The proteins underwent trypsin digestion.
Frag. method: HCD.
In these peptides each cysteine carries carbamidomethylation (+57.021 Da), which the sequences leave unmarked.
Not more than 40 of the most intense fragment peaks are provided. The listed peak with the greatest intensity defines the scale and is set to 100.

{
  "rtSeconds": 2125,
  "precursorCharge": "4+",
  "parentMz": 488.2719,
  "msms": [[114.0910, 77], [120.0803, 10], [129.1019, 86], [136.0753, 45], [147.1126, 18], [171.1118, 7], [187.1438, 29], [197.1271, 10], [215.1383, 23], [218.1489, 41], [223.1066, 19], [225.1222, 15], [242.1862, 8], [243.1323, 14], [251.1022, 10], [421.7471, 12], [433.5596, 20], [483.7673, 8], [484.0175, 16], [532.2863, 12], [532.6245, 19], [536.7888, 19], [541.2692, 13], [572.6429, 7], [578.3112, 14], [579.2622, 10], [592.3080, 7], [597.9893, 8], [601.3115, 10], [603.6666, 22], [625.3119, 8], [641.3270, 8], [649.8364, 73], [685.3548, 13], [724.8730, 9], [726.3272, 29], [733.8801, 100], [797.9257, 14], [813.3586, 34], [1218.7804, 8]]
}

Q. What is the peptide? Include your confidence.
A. (+42.01)-VTIKPAPETEKRPQDAK, probability 99%

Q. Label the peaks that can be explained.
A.
| m/z | ion |
|---|---|
| 114.09 | a1 |
| 129.10 | y1-18 |
| 147.11 | y1 |
| 215.14 | a2 |
| 218.15 | y2 |
| 225.12 | b2-18 |
| 242.19 | int(IK) |
| 243.13 | b2 |
| 421.75 | y7^2+ |
| 433.56 | y11^3+ |
| 483.77 | precursor-18^4+ |
| 484.02 | precursor-17^4+ |
| 532.29 | y14^3+ |
| 532.62 | y14^3+ isotope |
| 536.79 | y9^2+ |
| 578.31 | b15^3+ |
| 592.31 | y10-18^2+ |
| 601.31 | y10^2+ |
| 603.67 | y16^3+ |
| 641.33 | y11-17^2+ |
| 649.84 | y11^2+ |
| 685.35 | y12^2+ |
| 724.87 | y13-18^2+ |
| 733.88 | y13^2+ |
| 797.93 | y14^2+ |

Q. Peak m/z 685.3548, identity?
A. The peak at m/z 685.3548 comes from y12^2+, that is, the last 12 residues (APETEKRPQDAK), charge 2+.

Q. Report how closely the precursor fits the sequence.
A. Expected m/z 488.2718; deviation +0.2 ppm.

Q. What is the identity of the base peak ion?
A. The peak at m/z 733.8801 comes from y13^2+, that is, the last 13 residues (PAPETEKRPQDAK), charge 2+.